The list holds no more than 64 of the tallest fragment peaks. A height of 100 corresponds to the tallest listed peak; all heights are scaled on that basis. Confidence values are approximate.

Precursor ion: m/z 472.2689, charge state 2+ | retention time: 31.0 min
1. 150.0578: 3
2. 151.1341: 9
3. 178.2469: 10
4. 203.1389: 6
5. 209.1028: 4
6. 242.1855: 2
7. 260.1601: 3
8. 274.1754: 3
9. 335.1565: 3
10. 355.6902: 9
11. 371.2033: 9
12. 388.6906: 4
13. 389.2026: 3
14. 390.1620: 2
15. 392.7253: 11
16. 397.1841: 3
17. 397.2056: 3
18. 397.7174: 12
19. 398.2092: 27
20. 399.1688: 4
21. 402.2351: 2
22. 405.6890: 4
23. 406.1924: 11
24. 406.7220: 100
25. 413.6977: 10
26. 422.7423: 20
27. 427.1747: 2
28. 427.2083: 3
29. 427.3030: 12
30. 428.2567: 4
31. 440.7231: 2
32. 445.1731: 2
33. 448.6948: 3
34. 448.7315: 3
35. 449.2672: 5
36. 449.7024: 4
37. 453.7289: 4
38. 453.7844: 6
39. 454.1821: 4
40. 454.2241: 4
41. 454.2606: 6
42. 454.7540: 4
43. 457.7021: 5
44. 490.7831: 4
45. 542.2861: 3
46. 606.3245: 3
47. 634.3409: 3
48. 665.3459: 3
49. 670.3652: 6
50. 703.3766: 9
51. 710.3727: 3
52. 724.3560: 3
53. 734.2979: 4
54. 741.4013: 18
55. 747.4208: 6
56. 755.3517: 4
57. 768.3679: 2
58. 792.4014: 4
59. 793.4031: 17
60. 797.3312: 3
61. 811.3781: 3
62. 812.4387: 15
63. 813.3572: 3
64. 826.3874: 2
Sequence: REQQKAAL, tentative; NRLSAQAAL, speculative
Identified fragments (top candidate): y2+ at 203.1389, y3+ at 274.1754, b6++ at 371.2033, b3-NH3+ at 397.1841, b7-H2O++ at 397.7174, b7-NH3++ at 398.2092, b7++ at 406.7220, b5+ at 670.3652, b6+ at 741.4013, b7+ at 812.4387

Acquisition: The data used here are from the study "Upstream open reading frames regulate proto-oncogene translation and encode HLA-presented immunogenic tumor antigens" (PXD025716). The sample material stems from Homo sapiens. Experimental condition: material: CD34-enriched hematopoietic progenitor cells from mobilized blood; clinical group: benign (no hematological malignancy); extract: HLA class I peptides (W6/32 immunoaffinity); method: nano-LC-MS/MS, Orbitrap Fusion Lumos, CID, positive. No protease digestion was performed before the peptides were measured. The fragmentation method was CID.